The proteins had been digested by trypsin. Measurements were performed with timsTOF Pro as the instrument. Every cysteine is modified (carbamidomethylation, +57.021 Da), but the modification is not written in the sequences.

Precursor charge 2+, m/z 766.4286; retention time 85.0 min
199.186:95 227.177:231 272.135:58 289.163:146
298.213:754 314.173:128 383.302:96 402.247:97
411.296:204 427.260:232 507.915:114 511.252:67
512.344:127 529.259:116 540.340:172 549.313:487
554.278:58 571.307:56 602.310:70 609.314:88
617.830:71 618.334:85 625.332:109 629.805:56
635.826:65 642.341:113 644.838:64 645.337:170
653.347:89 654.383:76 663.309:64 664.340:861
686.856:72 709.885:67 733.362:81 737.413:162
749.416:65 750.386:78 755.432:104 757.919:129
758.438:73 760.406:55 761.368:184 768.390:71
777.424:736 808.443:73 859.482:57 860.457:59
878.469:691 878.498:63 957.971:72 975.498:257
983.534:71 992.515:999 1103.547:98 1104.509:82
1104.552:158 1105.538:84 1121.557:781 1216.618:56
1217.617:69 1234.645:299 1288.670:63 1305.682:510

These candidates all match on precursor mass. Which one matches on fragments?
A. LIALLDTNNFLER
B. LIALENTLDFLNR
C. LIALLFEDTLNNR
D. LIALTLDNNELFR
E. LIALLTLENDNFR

B, i.e. LIALENTLDFLNR. Ion matches (b and y): 9 for A, 20 for B, 10 for C, 10 for D and 9 for E.

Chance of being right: 99%
Peak annotations: y2 (289.163) | y3 (402.247) | y4 (549.313) | y5 (664.340) | y6 (777.424) | y7 (878.469) | y8 (992.515) | y9 (1121.557) | y10 (1234.645) | y10^2 (617.830) | y11 (1305.682) | y11^2 (653.347) | y12^2 (709.885) | b2 (227.177) | b3 (298.213) | b4 (411.296) | b5 (540.340) | b6 (654.383) | b7 (755.432) | b9 (983.534) | y2-17 (272.135) | y6-17 (760.406) | y7-18 (860.457) | y8-17 (975.498) | y9-18 (1103.547) | y9-17 (1104.552) | y10-18 (1216.618) | y10-17 (1217.617) | y10-17^2 (609.314) | y11-17 (1288.670) | y11-17^2 (644.838) | b7-18 (737.413) | a4 (383.302) | a5 (512.344) | parent-17^2 (757.919) | int ALE (314.173) | y10^2 iso1 (618.334)